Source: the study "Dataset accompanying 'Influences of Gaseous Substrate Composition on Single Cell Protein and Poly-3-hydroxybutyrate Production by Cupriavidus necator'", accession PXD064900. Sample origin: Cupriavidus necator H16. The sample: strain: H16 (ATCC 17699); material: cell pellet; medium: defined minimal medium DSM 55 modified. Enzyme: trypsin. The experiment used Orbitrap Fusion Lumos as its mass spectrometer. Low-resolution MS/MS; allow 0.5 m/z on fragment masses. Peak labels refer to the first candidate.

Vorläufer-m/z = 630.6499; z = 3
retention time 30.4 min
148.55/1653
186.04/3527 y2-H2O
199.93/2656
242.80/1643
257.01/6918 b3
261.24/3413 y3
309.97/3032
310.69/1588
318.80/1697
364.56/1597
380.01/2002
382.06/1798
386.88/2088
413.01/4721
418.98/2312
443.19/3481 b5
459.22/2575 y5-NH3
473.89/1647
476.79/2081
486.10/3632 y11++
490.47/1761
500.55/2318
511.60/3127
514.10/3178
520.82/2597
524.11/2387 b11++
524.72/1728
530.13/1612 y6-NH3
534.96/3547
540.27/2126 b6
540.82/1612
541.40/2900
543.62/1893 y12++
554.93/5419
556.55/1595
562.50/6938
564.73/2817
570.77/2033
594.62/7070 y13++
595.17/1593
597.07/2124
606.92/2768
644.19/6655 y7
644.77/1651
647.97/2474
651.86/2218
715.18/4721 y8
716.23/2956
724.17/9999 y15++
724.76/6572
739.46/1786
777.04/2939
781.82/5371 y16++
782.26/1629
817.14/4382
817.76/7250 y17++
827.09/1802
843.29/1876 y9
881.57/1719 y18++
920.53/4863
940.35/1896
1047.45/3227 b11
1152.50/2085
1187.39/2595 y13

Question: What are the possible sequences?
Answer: AGKADPYTDGAKAPASQGGK
Confidence: very high, 99%

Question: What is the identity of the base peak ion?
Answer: m/z 724.17 is assigned as y15++, that is, the last 15 residues (PYTDGAKAPASQGGK), charge 2+.

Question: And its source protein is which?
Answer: Uncharacterized protein (H16_A1359, Q0KBX4), residues 98 to 117.

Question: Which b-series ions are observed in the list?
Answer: b3, b5, b6 and b11.